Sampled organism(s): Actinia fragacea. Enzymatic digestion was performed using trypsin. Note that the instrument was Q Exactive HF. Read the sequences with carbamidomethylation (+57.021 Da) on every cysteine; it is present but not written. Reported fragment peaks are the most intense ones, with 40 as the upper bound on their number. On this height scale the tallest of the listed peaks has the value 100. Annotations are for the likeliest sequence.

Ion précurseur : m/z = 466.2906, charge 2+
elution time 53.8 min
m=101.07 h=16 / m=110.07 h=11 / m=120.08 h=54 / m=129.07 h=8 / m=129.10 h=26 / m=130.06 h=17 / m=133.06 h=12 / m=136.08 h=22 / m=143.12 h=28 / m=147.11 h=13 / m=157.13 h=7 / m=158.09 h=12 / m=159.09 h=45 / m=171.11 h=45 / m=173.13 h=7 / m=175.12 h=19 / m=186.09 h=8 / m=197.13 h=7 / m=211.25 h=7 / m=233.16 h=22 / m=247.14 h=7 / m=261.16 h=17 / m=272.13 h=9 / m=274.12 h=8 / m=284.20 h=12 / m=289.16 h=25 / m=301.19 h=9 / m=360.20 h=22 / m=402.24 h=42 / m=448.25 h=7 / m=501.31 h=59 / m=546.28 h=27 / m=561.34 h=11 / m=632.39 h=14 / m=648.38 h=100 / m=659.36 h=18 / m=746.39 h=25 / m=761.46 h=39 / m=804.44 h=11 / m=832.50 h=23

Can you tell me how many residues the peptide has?
Residue count: 9.

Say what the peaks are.
y1 +R = 175.12, y3 +GG = 289.16, y4 +I = 402.24, y5 +V = 501.31, y6 +F = 648.38, y7 +I = 761.46, y8 +A = 832.50, b2 +VA = 171.11, b3 +I = 284.20, y1-NH3 = 158.09, y3-NH3 = 272.13, a2 = 143.12, internal IF-CO = 233.16, internal FV = 247.14, internal IF = 261.16, immonium F = 120.08

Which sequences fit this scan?
VAIFVIGGR
Posterior probability: 0.99
Other contenders: none close
Likely interfering peptide: WSLWAGGR/2 at m/z 466.74, with b2 = 274.12, y4 = 360.20, y5 = 546.28, y6 = 659.36, y7 = 746.39